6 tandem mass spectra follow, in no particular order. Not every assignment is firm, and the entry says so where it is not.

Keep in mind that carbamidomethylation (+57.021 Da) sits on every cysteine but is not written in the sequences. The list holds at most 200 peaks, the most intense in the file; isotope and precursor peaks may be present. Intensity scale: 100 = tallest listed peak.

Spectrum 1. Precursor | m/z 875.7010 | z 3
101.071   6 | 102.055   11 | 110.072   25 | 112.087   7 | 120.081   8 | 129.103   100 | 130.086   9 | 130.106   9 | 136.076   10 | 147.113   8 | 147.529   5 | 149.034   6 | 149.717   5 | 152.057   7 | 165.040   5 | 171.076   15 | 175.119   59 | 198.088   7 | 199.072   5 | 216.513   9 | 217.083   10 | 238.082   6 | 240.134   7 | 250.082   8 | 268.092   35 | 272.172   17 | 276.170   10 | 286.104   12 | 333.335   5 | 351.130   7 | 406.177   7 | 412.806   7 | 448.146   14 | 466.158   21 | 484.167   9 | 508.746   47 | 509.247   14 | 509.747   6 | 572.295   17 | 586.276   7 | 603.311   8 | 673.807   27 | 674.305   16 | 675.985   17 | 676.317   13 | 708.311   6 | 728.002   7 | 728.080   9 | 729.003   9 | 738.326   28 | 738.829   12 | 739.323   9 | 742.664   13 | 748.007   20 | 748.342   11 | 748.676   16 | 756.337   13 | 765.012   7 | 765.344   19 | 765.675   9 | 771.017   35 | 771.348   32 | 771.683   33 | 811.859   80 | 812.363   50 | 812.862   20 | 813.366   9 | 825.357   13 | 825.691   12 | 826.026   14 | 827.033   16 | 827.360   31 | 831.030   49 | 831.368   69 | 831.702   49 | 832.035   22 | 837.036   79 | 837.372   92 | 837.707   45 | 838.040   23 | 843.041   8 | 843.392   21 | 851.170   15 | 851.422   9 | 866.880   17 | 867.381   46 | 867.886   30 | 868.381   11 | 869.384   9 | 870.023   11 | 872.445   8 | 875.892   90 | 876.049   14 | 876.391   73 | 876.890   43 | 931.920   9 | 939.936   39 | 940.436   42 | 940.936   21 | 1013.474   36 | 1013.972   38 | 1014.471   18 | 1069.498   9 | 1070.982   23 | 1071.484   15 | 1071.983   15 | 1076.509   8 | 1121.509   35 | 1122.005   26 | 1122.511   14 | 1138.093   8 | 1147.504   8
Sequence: ESS[Phospho]TDFKQFETNDQCRPYHR
Assignment confidence: 60%
Other candidates: ES[Phospho]STDFKQFETNDQCRPYHR 30%
Peak assignments, taking the likeliest candidate: 101.071 -> immonium Q; 102.055 -> a1; 110.072 -> immonium H; 112.087 -> immonium R-NH3; 120.081 -> immonium F; 136.076 -> immonium Y; 175.119 -> y1; 199.072 -> b2-H2O; 217.083 -> b2; 276.170 -> int(FK); 286.104 -> b3-H3PO4; 508.746 -> y7^2+; 509.247 -> y7^2+ 13C; 509.747 -> y7^2+ 13C2; 572.295 -> y4; 673.807 -> y10^2+; 674.305 -> y10^2+ 13C; 738.326 -> y11^2+; 738.829 -> y11^2+ 13C; 739.323 -> y11^2+ 13C2; 748.007 -> y17^3+; 748.342 -> y17^3+ 13C; 748.676 -> y17^3+ 13C2; 811.859 -> y12^2+; 812.363 -> y12^2+ 13C; 812.862 -> y12^2+ 13C2; 813.366 -> y12^2+ 13C3; 843.041 -> precursor-H3PO4^3+; 866.880 -> y13-H2O^2+; 867.381 -> y13-NH3^2+; 867.886 -> y13-NH3^2+ 13C; 868.381 -> y13-NH3^2+ 13C2; 870.023 -> precursor-NH3^3+; 939.936 -> y14^2+; 940.436 -> y14^2+ 13C; 940.936 -> y14^2+ 13C2; 1013.474 -> y15^2+; 1013.972 -> y15^2+ 13C; 1014.471 -> y15^2+ 13C2; 1070.982 -> y16^2+; 1071.484 -> y16^2+ 13C; 1071.983 -> y16^2+ 13C2; 1121.509 -> y17^2+; 1122.005 -> y17^2+ 13C; 1122.511 -> y17^2+ 13C2

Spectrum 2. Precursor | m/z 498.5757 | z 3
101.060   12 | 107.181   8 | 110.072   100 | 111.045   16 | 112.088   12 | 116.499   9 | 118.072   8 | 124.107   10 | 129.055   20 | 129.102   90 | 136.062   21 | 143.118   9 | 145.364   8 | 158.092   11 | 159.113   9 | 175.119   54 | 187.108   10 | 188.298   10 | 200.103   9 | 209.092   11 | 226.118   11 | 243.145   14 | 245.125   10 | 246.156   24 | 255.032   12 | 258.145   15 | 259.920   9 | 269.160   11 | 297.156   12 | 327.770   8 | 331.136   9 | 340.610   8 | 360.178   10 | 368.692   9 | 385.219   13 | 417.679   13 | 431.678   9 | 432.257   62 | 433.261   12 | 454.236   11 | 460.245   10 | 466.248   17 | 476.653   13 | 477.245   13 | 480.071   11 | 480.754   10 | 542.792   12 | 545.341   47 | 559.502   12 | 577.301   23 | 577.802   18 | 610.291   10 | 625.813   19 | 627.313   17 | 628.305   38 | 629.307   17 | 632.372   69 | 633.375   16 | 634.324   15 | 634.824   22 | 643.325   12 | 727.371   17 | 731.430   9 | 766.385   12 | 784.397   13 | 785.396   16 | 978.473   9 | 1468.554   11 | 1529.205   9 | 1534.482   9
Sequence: KNSLS[Phospho]DHSLGISR
Assignment confidence: 65%
Other candidates: KNS[Phospho]LSDHSLGISR 30%
Peak assignments, taking the likeliest candidate: 110.072 -> immonium H; 112.088 -> immonium R-NH3; 158.092 -> y1-NH3; 175.119 -> y1; 226.118 -> b2-NH3; 243.145 -> b2; 245.125 -> y2-NH3; 258.145 -> int(SLG); 385.219 -> y7^2+; 431.678 -> b7^2+; 432.257 -> y4; 433.261 -> y4 13C; 477.245 -> y9-H3PO4^2+; 545.341 -> y5; 577.301 -> y11-H3PO4^2+; 577.802 -> y11-H3PO4^2+ 13C; 627.313 -> b6-H3PO4; 632.372 -> y6; 633.375 -> y6 13C; 634.324 -> y12-H3PO4^2+; 634.824 -> y12-H3PO4^2+ 13C

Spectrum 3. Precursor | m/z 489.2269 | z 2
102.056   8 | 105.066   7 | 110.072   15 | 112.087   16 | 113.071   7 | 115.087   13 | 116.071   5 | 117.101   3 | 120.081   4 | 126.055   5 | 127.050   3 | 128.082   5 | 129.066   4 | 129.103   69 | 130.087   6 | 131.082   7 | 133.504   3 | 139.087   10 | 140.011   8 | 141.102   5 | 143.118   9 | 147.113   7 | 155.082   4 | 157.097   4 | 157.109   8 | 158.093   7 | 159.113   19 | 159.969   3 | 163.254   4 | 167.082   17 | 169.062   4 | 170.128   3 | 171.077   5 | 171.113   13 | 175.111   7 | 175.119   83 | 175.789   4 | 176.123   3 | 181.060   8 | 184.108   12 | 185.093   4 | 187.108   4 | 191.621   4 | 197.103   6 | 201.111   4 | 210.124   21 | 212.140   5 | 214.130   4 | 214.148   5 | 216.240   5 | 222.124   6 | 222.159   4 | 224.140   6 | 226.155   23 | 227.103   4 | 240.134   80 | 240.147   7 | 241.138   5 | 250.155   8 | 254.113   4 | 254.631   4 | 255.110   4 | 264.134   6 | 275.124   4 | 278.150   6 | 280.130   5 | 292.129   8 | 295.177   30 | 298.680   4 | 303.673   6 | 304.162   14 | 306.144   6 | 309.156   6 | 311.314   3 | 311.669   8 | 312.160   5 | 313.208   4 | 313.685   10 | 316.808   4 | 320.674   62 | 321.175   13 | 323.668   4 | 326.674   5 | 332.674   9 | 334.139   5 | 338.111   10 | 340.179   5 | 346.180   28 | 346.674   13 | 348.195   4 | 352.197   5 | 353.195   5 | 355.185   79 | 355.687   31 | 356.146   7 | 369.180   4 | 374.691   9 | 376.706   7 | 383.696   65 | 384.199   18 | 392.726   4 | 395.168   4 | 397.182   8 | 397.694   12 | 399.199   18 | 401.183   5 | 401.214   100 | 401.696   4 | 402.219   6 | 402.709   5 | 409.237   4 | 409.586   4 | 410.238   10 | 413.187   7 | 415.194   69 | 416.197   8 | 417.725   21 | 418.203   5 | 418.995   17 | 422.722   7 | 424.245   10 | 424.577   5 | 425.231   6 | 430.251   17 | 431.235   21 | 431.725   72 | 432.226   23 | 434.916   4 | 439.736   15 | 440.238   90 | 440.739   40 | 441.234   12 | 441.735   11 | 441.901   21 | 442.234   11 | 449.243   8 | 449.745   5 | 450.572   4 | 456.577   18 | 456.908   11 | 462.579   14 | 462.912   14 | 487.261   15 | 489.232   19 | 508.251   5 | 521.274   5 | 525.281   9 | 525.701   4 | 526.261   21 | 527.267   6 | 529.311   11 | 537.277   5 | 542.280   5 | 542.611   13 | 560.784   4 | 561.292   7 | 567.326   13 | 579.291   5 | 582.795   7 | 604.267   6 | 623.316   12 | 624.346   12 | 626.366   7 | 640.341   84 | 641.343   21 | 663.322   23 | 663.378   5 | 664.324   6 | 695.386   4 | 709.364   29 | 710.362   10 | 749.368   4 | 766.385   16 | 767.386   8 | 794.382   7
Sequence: unidentified

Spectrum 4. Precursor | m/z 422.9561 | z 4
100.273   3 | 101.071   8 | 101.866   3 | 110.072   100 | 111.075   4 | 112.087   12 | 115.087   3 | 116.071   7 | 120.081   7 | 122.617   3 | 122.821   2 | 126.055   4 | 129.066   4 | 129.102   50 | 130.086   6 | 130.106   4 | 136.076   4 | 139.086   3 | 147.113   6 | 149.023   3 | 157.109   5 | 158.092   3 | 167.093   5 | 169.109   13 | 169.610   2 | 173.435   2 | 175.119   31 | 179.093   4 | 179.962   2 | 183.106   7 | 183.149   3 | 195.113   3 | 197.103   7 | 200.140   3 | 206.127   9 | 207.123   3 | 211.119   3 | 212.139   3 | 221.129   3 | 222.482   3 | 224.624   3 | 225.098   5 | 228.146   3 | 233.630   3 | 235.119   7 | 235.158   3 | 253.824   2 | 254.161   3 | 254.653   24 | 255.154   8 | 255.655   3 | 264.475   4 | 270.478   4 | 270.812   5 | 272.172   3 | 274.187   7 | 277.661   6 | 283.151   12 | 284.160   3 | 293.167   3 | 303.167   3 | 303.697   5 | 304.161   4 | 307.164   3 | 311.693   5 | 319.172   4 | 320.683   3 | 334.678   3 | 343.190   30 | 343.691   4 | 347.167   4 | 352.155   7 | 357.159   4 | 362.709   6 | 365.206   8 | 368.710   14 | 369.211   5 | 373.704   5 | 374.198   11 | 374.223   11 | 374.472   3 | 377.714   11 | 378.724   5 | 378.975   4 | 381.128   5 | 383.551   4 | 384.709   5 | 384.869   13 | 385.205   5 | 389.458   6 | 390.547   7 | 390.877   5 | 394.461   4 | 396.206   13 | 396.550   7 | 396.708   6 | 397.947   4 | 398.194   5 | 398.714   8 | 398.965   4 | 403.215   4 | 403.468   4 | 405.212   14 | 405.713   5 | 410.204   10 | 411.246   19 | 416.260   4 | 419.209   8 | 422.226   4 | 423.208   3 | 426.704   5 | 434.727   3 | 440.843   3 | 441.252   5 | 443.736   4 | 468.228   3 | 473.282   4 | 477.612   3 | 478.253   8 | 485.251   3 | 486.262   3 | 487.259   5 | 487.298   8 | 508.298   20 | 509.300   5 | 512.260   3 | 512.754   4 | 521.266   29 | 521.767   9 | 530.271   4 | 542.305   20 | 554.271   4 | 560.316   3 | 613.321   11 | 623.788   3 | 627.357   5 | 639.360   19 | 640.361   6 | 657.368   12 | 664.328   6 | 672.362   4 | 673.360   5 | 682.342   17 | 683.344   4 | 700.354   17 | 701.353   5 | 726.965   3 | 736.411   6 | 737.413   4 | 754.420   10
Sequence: RAHTFSHPPSS[Phospho]TKR
Assignment confidence: 50%
Other candidates: RAHTFSHPPSST[Phospho]KR 25%; RAHTFSHPPS[Phospho]STKR 20%
Peak assignments, taking the likeliest candidate: 110.072 -> immonium H; 111.075 -> immonium H 13C; 112.087 -> immonium R-NH3; 120.081 -> immonium F; 157.109 -> y1-H2O; 158.092 -> y1-NH3; 175.119 -> y1; 183.106 -> b3^2+; 211.119 -> b2-NH3; 224.624 -> b4-H2O^2+; 228.146 -> b2; 233.630 -> b4^2+; 307.164 -> b5^2+; 365.206 -> b3; 377.714 -> y7-H3PO4^2+; 410.204 -> b7-H2O^2+; 419.209 -> b7^2+; 426.704 -> y7^2+; 473.282 -> y4-H3PO4; 560.316 -> y5-H3PO4; 613.321 -> b5; 657.368 -> y6-H3PO4; 672.362 -> a6; 682.342 -> b6-H2O; 683.344 -> b6-H2O 13C; 700.354 -> b6; 701.353 -> b6 13C; 754.420 -> y7-H3PO4

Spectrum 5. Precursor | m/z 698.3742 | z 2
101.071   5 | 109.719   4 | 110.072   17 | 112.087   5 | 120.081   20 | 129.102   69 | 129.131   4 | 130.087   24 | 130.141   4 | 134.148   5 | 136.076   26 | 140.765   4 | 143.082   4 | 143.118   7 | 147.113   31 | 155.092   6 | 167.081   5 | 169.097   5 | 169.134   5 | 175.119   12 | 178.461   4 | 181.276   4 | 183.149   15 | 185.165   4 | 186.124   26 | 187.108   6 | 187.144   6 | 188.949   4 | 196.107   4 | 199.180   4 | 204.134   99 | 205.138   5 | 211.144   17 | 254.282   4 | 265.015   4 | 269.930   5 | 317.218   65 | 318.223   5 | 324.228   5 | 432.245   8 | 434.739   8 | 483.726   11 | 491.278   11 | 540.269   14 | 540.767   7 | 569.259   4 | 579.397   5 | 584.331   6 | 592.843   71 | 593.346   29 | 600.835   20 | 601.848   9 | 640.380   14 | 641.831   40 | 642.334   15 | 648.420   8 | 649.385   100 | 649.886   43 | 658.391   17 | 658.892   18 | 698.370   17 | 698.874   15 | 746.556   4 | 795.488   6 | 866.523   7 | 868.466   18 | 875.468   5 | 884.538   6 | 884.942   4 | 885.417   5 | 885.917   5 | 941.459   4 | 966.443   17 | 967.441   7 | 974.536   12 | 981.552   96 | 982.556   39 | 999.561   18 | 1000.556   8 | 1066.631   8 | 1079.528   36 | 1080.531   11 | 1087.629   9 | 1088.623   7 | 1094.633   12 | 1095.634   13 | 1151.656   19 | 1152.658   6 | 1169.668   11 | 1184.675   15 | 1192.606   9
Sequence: IPLVRS[Phospho]FADIGK
Assignment confidence: 90%
Other candidates: IPIVRS[Phospho]FADIGK 5%
Peak assignments, taking the likeliest candidate: 112.087 -> immonium R-NH3; 120.081 -> immonium F; 129.102 -> y1-H2O; 130.087 -> y1-NH3; 147.113 -> y1; 183.149 -> a2; 186.124 -> y2-H2O; 187.108 -> y2-NH3; 204.134 -> y2; 205.138 -> y2 13C; 211.144 -> b2; 317.218 -> y3; 318.223 -> y3 13C; 324.228 -> b3; 432.245 -> y4; 491.278 -> b9-H3PO4^2+; 540.269 -> b9^2+; 540.767 -> b9^2+ 13C; 579.397 -> b5; 592.843 -> y11-H3PO4^2+; 593.346 -> y11-H3PO4^2+ 13C; 641.831 -> y11^2+; 642.334 -> y11^2+ 13C; 648.420 -> b6-H3PO4; 649.385 -> precursor-H3PO4^2+; 649.886 -> precursor-H3PO4^2+ 13C; 698.370 -> precursor^2+; 698.874 -> precursor^2+ 13C; 795.488 -> b7-H3PO4; 866.523 -> b8-H3PO4; 974.536 -> y9-H3PO4; 981.552 -> b9-H3PO4; 982.556 -> b9-H3PO4 13C; 1079.528 -> b9; 1080.531 -> b9 13C; 1087.629 -> y10-H3PO4; 1088.623 -> y10-H3PO4 13C; 1094.633 -> b10-H3PO4; 1095.634 -> b10-H3PO4 13C; 1151.656 -> b11-H3PO4; 1152.658 -> b11-H3PO4 13C; 1184.675 -> y11-H3PO4; 1192.606 -> b10

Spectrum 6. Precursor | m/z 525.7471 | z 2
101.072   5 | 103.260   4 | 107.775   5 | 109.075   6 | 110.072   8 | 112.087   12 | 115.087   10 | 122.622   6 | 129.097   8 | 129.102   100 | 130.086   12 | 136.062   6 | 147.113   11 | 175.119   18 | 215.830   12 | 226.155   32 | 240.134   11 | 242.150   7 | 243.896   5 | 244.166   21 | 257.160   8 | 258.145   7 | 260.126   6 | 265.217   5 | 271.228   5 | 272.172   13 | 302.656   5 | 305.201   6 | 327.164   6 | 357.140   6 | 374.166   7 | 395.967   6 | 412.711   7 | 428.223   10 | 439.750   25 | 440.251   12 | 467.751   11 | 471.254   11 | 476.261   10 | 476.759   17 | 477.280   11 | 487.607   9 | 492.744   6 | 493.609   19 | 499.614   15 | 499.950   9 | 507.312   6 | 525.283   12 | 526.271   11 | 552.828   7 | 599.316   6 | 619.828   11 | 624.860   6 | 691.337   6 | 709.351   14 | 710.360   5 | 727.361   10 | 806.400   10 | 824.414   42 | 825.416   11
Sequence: none found

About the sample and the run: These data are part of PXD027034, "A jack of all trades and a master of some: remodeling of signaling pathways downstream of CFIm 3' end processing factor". Derived from Homo sapiens. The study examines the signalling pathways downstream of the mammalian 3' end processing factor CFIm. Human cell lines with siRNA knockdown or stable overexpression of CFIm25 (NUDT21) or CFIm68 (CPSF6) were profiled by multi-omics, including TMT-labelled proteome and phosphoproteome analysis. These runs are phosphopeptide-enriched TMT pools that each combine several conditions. Analysis was carried out on Q Exactive HF.